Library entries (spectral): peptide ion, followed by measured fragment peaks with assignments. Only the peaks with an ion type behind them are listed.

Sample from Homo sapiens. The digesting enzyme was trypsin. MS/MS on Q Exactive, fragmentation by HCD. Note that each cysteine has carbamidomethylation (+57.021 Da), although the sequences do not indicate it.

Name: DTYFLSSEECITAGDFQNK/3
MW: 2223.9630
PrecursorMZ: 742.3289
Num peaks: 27
101.07 8 immonium Q
102.06 9 immonium E
120.08 59 immonium F
129.07 8 AG internal
129.10 21 y1-H2O
130.09 8 y1-NH3
133.04 19 immonium C(cam)
136.08 100 immonium Y
145.10 12 TA-CO internal
147.11 12 y1
173.09 9 TA internal
189.09 14 a2
199.07 10 b2-H2O
201.12 8 LS internal
217.08 18 b2
261.16 24 y2
276.13 12 FQ internal
283.14 11 YF-CO internal
311.14 8 YF internal
362.14 34 b3-H2O
372.19 9 y3-NH3
380.15 19 b3
527.22 10 b4
536.28 17 y4
708.33 26 y6
779.37 17 y7
880.42 23 y8
Assignment confidence: secure, 99%

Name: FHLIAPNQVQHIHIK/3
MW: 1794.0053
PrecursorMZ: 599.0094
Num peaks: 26
101.07 13 immonium Q
110.07 53 immonium H
120.08 27 immonium F
129.10 19 y1-H2O
130.09 16 y1-NH3
147.11 23 y1
199.18 20 LI-CO internal
212.10 17 PN internal
223.16 16 HL-CO internal
227.18 17 LI internal
251.15 26 HL internal
257.14 21 a2
260.20 14 y2
285.14 100 b2
340.16 11 PNQ internal
397.26 20 y3
398.22 38 b3
435.27 6 HLIA internal
510.34 8 y4
511.30 6 b4
582.34 18 b5
607.35 26 y10^2
642.86 9 y11^2
647.40 9 y5
775.47 7 y6
874.53 6 y7
Assignment confidence: secure, 99%